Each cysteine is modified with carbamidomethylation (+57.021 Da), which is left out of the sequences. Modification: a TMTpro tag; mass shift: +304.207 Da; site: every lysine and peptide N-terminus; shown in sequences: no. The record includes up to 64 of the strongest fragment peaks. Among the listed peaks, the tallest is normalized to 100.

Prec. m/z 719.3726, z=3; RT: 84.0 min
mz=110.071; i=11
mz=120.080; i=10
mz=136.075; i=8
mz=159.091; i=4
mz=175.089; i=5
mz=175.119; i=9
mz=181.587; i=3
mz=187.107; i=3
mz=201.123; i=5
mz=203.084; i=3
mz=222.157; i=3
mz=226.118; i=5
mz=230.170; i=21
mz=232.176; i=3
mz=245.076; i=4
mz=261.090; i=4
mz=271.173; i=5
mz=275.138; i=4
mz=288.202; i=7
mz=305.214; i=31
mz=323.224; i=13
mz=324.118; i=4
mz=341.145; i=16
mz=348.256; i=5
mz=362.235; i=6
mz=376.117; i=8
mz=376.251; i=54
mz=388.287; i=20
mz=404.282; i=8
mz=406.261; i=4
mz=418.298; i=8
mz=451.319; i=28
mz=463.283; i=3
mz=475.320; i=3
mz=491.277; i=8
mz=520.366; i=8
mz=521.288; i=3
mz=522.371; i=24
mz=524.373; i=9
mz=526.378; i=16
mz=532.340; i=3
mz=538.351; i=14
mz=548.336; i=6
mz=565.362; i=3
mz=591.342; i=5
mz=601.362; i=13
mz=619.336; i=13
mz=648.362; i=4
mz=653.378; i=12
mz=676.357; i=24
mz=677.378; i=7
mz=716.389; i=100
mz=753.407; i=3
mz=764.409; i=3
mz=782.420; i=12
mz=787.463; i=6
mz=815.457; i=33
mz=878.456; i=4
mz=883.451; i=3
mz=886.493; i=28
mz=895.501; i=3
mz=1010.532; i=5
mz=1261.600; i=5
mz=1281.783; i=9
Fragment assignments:
- 175.089: int(AM-CO)
- 203.084: int(AM)
- 226.118: int(PQ)
- 245.076: int(ED)
- 261.090: int(ME)
- 305.214: whole tag
- 341.145: int(PQD)
- 348.256: a1
- 376.117: int(MED)
- 376.251: b1
- 538.351: y2
- 548.336: int(DK)
- 601.362: b3
- 653.378: y3
- 677.378: int(EDK)
- 716.389: b4
- 764.409: y4-H2O
- 782.420: y4
- 787.463: a5
- 815.457: b5
- 886.493: b6
- 895.501: y5
- 1010.532: y6
- 1261.600: b9
Candidates: {"APQDVAMEDLEDKS": "high"}
Molecular formula: C79[13C]14H152N18[15N]4O33S | Protein match: Uncharacterized protein C11orf98 homolog (Q9D937) | Location: 110-123 | Protein's organism: Mus musculus | Measured neutral mass: 2155.096 Da | Residues the ladder does not order: P2-Q3, M7-E8, K13-S14

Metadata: In terms of species, the sample is from Mus musculus. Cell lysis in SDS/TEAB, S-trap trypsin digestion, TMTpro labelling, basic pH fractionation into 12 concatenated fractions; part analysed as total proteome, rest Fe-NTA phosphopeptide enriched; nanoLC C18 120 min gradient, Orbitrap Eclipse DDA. Sample details: material: chondrocytes; extract: total protein (unenriched); fraction: 01. Protease for the digest: trypsin.